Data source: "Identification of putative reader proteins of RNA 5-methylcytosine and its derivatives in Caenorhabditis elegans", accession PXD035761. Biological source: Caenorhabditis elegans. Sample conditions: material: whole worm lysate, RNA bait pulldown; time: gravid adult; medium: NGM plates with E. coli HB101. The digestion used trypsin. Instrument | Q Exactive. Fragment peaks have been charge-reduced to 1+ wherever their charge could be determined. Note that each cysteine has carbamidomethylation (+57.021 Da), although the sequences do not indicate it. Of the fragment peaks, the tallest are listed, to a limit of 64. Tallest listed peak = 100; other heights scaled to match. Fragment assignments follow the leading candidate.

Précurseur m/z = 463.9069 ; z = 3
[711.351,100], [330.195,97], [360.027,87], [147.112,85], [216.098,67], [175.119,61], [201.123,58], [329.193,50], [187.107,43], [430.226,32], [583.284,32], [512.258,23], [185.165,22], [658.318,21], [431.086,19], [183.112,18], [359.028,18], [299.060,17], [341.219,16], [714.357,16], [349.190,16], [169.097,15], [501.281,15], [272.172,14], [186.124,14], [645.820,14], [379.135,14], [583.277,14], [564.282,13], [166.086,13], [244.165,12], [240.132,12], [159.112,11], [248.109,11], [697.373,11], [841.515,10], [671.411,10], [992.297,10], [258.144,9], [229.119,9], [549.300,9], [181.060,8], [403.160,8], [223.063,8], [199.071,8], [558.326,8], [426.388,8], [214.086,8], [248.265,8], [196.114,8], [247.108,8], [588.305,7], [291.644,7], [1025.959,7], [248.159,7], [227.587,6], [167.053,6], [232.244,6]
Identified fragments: {"147.112": "y_1", "187.107": "a_2", "258.144": "y_2-H2O", "430.226": "y_4", "501.281": "y_9++", "558.326": "y_5", "588.305": "y_11++", "645.820": "y_12++", "671.411": "y_6", "841.515": "y_8"}
Best candidate: VDSSCGILKPGEK
Confidence in the match: 99%
Alternative assignments: nothing close
Modified residues: only the fixed ones
Molecular formula: C58H100N16O21S
Calculated monoisotopic mass: 1388.6970 Da
Precursor error: +1.4 ppm
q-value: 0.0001
From protein: Major sperm protein (dct-9, O01778)
Organism: Caenorhabditis elegans
Precursor neutral mass: 1388.699 Da